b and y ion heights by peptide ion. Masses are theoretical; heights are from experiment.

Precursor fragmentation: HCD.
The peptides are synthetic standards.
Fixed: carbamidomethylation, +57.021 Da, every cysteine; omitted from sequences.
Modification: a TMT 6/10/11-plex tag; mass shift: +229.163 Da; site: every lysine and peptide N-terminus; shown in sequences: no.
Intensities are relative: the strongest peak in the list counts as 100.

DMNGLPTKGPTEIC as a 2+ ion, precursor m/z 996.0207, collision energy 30
BEGIN PEAKS
179.048|17 [y1]
292.133|3 [y2]
345.197|40 [b1]
476.238|10 [b2]
590.281|16 [b3]
616.331|3 [y9++]
647.302|29 [b4]
658.376|23 [b8++]
676.297|5 [y6]
686.887|19 [b9++]
760.386|58 [b5]
785.937|18 [b11++]
850.458|100 [b12++]
857.439|4 [b6]
907.000|76 [b13++]
958.487|7 [b7]
1033.555|9 [y7]
1231.655|58 [y9]
1344.740|5 [y10]
1401.761|7 [y11]
1515.804|5 [y12]
1646.844|5 [y13]
END PEAKS

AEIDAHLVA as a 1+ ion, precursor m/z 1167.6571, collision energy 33
BEGIN PEAKS
301.207|5 [b1]
430.250|25 [b2]
439.266|5 [y4]
510.303|2 [y5]
543.334|14 [b3]
625.330|1 [y6]
658.361|95 [b4]
729.398|64 [b5]
738.414|1 [y7]
866.457|100 [b6]
867.457|1 [y8]
979.541|56 [b7]
1078.609|29 [b8]
END PEAKS

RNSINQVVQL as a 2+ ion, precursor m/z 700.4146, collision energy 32
BEGIN PEAKS
132.102|2 [y1]
260.160|13 [y2]
359.229|7 [y3]
386.271|2 [b1]
407.740|6 [b5++]
471.770|58 [b6++]
500.314|2 [b2]
521.304|94 [b7++]
570.838|100 [b8++]
634.867|93 [b9++]
814.473|4 [b5]
942.532|10 [b6]
1041.600|19 [b7]
1140.669|26 [b8]
END PEAKS

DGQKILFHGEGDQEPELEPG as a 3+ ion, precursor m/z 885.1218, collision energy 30
BEGIN PEAKS
173.092|100 [y2]
302.135|2 [y3]
345.197|13 [b1]
402.219|1 [b2]
444.271|3 [b4++]
500.813|7 [b5++]
530.277|1 [b3]
557.355|15 [b6++]
630.889|18 [b7++]
641.314|2 [y6]
699.419|25 [b8++]
727.930|8 [b9++]
792.451|15 [b10++]
820.962|6 [b11++]
878.475|43 [b12++]
887.535|4 [b4]
942.504|17 [b13++]
1000.619|5 [b5]
1007.026|52 [b14++]
1055.552|2 [b15++]
1113.703|6 [b6]
1120.073|17 [b16++]
1176.615|6 [b17++]
1241.137|13 [b18++]
1260.772|5 [b7]
1397.831|3 [b8]
END PEAKS

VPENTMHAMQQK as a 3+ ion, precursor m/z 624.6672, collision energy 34
BEGIN PEAKS
329.239|51 [b1]
376.276|37 [y1]
486.268|46 [y6++]
504.334|48 [y2]
519.766|100 [b7++]
551.789|5 [y7++]
555.284|80 [b8++]
602.312|2 [y8++]
620.804|20 [b9++]
632.393|58 [y3]
659.334|5 [y9++]
669.377|18 [b4]
684.834|14 [b10++]
723.855|1 [y10++]
748.863|5 [b11++]
763.433|86 [y4]
770.425|44 [b5]
772.382|37 [y11++]
834.471|75 [y5]
901.465|89 [b6]
971.529|20 [y6]
1038.524|3 [b7]
1102.570|2 [y7]
1109.561|2 [b8]
END PEAKS

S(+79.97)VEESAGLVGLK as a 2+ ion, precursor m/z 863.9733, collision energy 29
BEGIN PEAKS
376.276|100 [y1]
397.169|35 [b1]
489.360|17 [y2]
546.381|97 [y3]
625.280|21 [b3]
645.450|42 [y4]
754.322|26 [b4]
758.534|8 [y5]
886.592|22 [y7]
912.391|5 [b6]
969.413|8 [b7]
973.624|37 [y8]
1082.497|14 [b8]
1102.667|23 [y9]
1181.565|18 [b9]
1231.710|14 [y10]
1330.778|18 [y11]
1351.671|7 [b11]
END PEAKS

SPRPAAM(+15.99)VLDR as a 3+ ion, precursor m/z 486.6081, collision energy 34
BEGIN PEAKS
175.119|100 [y1]
285.682|49 [b3++]
290.146|5 [y2]
317.202|18 [b1]
325.171|1 [y5++]
360.689|1 [y6++]
369.727|2 [b5++]
403.230|10 [y3]
405.245|10 [b6++]
444.734|6 [y8++]
478.763|11 [b7++]
502.298|15 [y4]
528.297|10 [b8++]
570.356|2 [b3]
571.311|5 [y10++]
584.839|9 [b9++]
642.353|36 [b10++]
649.334|5 [y5]
720.371|7 [y6]
888.461|6 [y8]
END PEAKS

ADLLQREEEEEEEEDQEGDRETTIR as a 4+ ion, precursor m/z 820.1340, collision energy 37
BEGIN PEAKS
175.119|67 [y1]
288.203|6 [y2]
301.207|8 [b1]
388.225|58 [y6++]
389.251|6 [y3]
416.234|55 [b2]
445.738|1 [y7++]
463.785|11 [b6++]
474.249|38 [y8++]
490.298|18 [y4]
528.306|8 [b7++]
529.318|33 [b3]
538.770|4 [y9++]
592.827|15 [b8++]
602.799|100 [y10++]
619.341|13 [y5]
642.402|28 [b4]
657.349|20 [b9++]
660.313|19 [y11++]
721.870|23 [b10++]
724.834|13 [y12++]
770.461|12 [b5]
775.442|4 [y6]
786.391|33 [b11++]
789.356|12 [y13++]
836.692|1 [y20+++]
850.912|34 [b12++]
853.877|11 [y14++]
879.378|2 [y21+++]
887.065|2 [b20+++]
915.434|27 [b13++]
917.073|1 [y22+++]
918.398|10 [y15++]
947.490|1 [y8]
954.767|24 [y23+++]
963.762|3 [b22+++]
979.955|13 [b14++]
982.919|6 [y16++]
993.110|3 [y24+++]
997.444|7 [b23+++]
1035.139|7 [b24+++]
1037.469|44 [b15++]
1047.441|8 [y17++]
1101.498|5 [b16++]
1111.962|5 [y18++]
1166.019|4 [b17++]
1176.483|6 [y19++]
1252.043|6 [b19++]
1431.647|1 [y23++]
END PEAKS

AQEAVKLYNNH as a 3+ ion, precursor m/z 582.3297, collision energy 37
BEGIN PEAKS
156.077|82 [y1]
270.120|18 [y2]
301.207|13 [b1]
384.163|10 [y3]
429.266|10 [b2]
509.288|1 [y6++]
543.340|100 [b6++]
547.226|5 [y4]
558.308|23 [b3]
558.822|2 [y7++]
594.340|1 [y8++]
599.882|70 [b7++]
629.346|21 [b4]
681.413|34 [b8++]
728.414|11 [b5]
738.435|50 [b9++]
795.456|48 [b10++]
1017.568|2 [y6]
END PEAKS

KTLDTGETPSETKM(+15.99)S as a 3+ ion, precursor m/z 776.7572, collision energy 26
BEGIN PEAKS
401.284|6 [b3++]
458.797|67 [b4++]
509.321|6 [b5++]
512.763|39 [y7++]
537.832|6 [b6++]
563.287|11 [y8++]
602.353|44 [b7++]
652.877|100 [b8++]
711.391|11 [y4]
744.919|17 [b10++]
809.440|11 [b11++]
1024.518|33 [y7]
1125.566|6 [y8]
1203.698|6 [b7]
1304.746|11 [b8]
1412.678|6 [y11]
END PEAKS

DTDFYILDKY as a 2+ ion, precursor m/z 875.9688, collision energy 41
BEGIN PEAKS
345.197|26 [b1]
446.245|8 [b2]
539.339|50 [y2]
561.272|100 [b3]
654.366|13 [y3]
708.340|48 [b4]
767.450|15 [y4]
785.432|2 [b9++]
871.404|57 [b5]
880.534|10 [y5]
984.488|20 [b6]
1043.597|4 [y6]
1097.572|5 [b7]
1190.666|5 [y7]
1212.599|14 [b8]
1305.693|1 [y8]
1406.740|1 [y9]
END PEAKS